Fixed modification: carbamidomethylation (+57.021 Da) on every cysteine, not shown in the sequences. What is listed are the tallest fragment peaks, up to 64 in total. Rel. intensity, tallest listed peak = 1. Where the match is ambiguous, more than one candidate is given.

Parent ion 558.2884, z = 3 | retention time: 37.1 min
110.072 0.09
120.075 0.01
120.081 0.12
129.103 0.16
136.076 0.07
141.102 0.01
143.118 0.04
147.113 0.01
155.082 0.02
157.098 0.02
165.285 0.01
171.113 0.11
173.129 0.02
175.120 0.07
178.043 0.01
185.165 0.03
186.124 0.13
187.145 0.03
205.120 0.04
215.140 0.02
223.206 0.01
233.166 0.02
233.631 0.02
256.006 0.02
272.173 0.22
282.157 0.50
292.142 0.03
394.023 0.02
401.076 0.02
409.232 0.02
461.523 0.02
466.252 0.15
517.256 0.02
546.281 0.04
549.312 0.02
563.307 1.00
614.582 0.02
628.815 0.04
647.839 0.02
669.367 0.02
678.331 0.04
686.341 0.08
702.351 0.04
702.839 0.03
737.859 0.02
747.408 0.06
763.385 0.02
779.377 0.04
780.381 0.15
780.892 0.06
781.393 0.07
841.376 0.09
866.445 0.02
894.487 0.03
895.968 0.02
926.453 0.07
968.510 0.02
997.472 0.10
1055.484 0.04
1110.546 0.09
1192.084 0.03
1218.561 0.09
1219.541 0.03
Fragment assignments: {"y1": 175.120, "y2": 272.173, "y3": 409.232, "y3²⁺": 205.120, "y4": 466.252, "y4²⁺": 233.631, "y5": 563.307, "y5²⁺": 282.157, "y6": 678.331, "y7": 779.377, "y8": 926.453, "y9": 1055.484, "y10": 1218.561, "y14²⁺": 780.381, "b2": 171.113, "b7": 747.408, "b8": 894.487, "b10": 1110.546, "y5-NH3": 546.281, "a2": 143.118, "int(GV-CO)": 129.103, "int(PG)": 155.082, "int(GV)": 157.098, "int(GK)": 186.124, "int(PGH)": 292.142, "immonium H": 110.072, "immonium F": 120.081, "immonium Y": 136.076}
Interpretation: IGVGKYEFTDPGHPR (prob. 0.99)
Theoretical neutral mass: 1671.8369 Da
Bond coverage: 12 of 14
Protein: Kelch-like protein 29 (KLHL29, Q96CT2)
Location: 299-313
Organism: Homo sapiens
Measured neutral mass: 1671.843 Da
Residues whose order the peaks leave open: V3-K5

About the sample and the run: The analysed material came from Homo sapiens. Fragmentation: HCD.